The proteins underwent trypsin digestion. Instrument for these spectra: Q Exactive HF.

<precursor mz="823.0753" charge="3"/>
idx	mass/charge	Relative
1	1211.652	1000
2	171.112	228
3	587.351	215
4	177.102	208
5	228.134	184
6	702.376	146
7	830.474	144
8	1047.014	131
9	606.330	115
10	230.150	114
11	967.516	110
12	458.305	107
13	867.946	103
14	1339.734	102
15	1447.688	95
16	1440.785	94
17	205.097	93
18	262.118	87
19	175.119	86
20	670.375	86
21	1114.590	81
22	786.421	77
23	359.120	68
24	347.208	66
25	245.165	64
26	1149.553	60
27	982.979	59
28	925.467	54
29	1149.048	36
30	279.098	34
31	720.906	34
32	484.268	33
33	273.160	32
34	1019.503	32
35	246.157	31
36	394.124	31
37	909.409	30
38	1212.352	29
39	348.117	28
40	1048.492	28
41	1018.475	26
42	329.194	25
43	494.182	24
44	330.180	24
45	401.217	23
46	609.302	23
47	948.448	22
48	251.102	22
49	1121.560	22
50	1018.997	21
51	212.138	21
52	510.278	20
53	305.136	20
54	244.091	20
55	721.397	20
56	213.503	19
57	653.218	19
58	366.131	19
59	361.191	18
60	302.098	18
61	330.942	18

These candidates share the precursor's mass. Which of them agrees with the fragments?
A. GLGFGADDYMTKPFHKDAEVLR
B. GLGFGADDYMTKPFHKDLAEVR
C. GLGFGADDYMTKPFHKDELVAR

GLGFGADDYMTKPFHKDELVAR, listed as C.

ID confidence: very high
Peak annotations:
b2: 171.112
y1: 175.119
GF-CO internal: 177.102
GF internal: 205.097
TK-H2O internal: 212.138
b3: 228.134
TK internal: 230.150
GAD internal: 244.091
y2: 246.157
DY-CO internal: 251.102
GFG internal: 262.118
DY internal: 279.098
ADD internal: 302.098
GADD internal: 359.120
MTK internal: 361.191
DDY internal: 394.124
y4: 458.305
y8 2+: 484.268
KPFH internal: 510.278
y5: 587.351
y10 2+: 606.330
y11 2+: 670.375
y6: 702.376
y12 2+: 720.906
y13 2+: 786.421
y7: 830.474
y14 2+: 867.946
y15 2+: 925.467
y8: 967.516
y16 2+: 982.979
y18 2+: 1047.014
y9: 1114.590
y20 2+: 1149.048
y20 2+ isotope: 1149.553
y10: 1211.652
y11: 1339.734
y12: 1440.785